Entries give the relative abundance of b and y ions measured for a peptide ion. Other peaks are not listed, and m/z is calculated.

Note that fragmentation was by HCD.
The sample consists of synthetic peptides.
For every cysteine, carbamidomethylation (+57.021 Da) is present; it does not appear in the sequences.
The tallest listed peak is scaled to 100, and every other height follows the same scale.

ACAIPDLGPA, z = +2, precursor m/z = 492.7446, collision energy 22
187.108(67) [y2]
232.075(11) [b2]
244.129(24) [y3]
303.112(61) [b3]
357.213(7) [y4]
416.196(32) [b4]
569.293(100) [y6]
628.276(7) [b6]
682.377(2) [y7]
741.360(10) [b7]
798.381(26) [b8]

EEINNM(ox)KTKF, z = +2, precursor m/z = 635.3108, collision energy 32
166.086(15) [y1]
259.092(100) [b2]
294.181(35) [y2]
372.177(8) [b3]
392.705(3) [y6^2]
395.229(15) [y3]
449.726(15) [y7^2]
486.219(3) [b4]
506.268(32) [y8^2]
523.324(15) [y4]
552.771(14) [b9^2]
570.790(9) [y9^2]
600.262(7) [b5]
670.359(15) [y5]
747.298(2) [b6]
784.402(25) [y6]
875.393(2) [b7]
898.445(52) [y7]
976.440(10) [b8]
1011.529(25) [y8]
1104.535(2) [b9]
1140.572(1) [y9]

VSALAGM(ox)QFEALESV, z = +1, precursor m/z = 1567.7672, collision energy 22
646.323(6) [b7]
774.381(21) [b8]
794.393(2) [y7]
921.450(39) [b9]
922.452(16) [y8]
1050.492(62) [b10]
1069.487(5) [y9]
1121.530(77) [b11]
1126.509(20) [y10]
1197.546(14) [y11]
1234.614(92) [b12]
1310.630(7) [y12]
1363.656(100) [b13]
1381.667(8) [y13]
1450.688(32) [b14]

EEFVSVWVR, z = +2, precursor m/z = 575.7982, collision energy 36
175.119(14) [y1]
259.092(24) [b2]
274.187(6) [y2]
406.161(4) [b3]
460.267(21) [y3]
505.229(1) [b4]
559.335(15) [y4]
646.367(100) [y5]
745.436(34) [y6]
892.504(31) [y7]
1021.547(1) [y8]